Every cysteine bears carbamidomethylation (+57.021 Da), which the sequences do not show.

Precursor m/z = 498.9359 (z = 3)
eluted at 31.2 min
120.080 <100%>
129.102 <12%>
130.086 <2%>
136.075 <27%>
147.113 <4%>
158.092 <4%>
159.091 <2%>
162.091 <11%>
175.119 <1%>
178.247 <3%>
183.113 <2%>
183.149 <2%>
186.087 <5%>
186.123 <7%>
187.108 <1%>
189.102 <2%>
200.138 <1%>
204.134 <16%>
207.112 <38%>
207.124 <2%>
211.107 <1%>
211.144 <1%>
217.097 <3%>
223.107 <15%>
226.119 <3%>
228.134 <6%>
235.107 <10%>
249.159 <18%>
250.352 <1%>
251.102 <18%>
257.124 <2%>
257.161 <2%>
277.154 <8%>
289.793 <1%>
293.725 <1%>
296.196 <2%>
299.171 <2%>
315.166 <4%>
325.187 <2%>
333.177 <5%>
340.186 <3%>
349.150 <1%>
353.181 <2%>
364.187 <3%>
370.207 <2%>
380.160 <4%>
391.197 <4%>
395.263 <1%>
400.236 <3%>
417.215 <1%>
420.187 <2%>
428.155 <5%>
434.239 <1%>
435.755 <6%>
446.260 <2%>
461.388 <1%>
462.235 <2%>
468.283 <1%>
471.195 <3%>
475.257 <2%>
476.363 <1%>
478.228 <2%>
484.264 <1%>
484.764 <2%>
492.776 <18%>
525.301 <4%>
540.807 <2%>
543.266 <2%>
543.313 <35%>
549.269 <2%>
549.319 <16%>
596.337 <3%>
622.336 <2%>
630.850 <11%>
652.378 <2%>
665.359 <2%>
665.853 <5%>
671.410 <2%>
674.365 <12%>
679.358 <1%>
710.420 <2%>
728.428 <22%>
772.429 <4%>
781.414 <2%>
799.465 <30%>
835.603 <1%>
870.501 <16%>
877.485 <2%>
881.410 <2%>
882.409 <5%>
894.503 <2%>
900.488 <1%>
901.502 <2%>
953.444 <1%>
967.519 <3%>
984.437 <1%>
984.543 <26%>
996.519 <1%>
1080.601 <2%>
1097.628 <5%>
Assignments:
| m/z | ion |
|---|---|
| 147.113 | y1 +K |
| 204.134 | y2 +G |
| 333.177 | y3 +E |
| 446.260 | y4 +I |
| 543.313 | y5 +P |
| 671.410 | y6 +K |
| 728.428 | y7 +G |
| 799.465 | y8 +A |
| 400.236 | y8 2+ |
| 870.501 | y9 +A |
| 435.755 | y9 2+ |
| 984.543 | y10 +N |
| 492.776 | y10 2+ |
| 1097.628 | y11 +L |
| 549.319 | y11 2+ |
| 630.850 | y12 2+ +Y |
| 674.365 | y13 2+ +S |
| 235.107 | b2 +FS |
| 129.102 | y1-H2O |
| 130.086 | y1-NH3 |
| 186.123 | y2-H2O |
| 187.108 | y2-NH3 |
| 315.166 | y3-H2O |
| 525.301 | y5-H2O |
| 710.420 | y7-H2O |
| 967.519 | y10-NH3 |
| 484.264 | y10-NH3 2+ |
| 1080.601 | y11-NH3 |
| 540.807 | y11-NH3 2+ |
| 622.336 | y12-NH3 2+ |
| 665.359 | y13-H2O 2+ |
| 217.097 | b2-H2O |
| 380.160 | b3-H2O |
| 207.112 | a2 |
| 158.092 | int NA-CO |
| 183.149 | int PI-CO |
| 186.087 | int NA |
| 200.138 | int LN-CO |
| 211.144 | int PI |
| 223.107 | int SY-CO |
| 228.134 | int LN |
| 249.159 | int YL-CO |
| 251.102 | int SY |
| 257.124 | int NAA |
| 257.161 | int AGK |
| 277.154 | int YL |
| 299.171 | int LNA |
| 340.186 | int PIE |
| 364.187 | int SYL |
| 370.207 | int LNAA |
| 391.197 | int YLN |
| 462.235 | int YLNA |
| 468.283 | int KPIE |
| 478.228 | int SYLN |
| 120.080 | immonium F |
| 136.075 | immonium Y |
| 484.764 | y10-NH3 2+ isotope |
Peptide candidates:
* FSYLNAAGKPIEGK - 99%
Modified residues: none | Theoretical neutral mass: 1493.7878 Da | Intensity explained: 85% | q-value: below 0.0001 | Neutral mass: 1493.786 Da | Residues the ladder does not order: none

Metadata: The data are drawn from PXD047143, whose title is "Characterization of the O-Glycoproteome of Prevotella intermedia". Sample source (organism): Prevotella intermedia ATCC 25611 = DSM 20706. Recorded for this sample: strain: ATCC 25611. Digestion of the proteins employed trypsin. The experiment used Orbitrap Fusion Lumos as its mass spectrometer.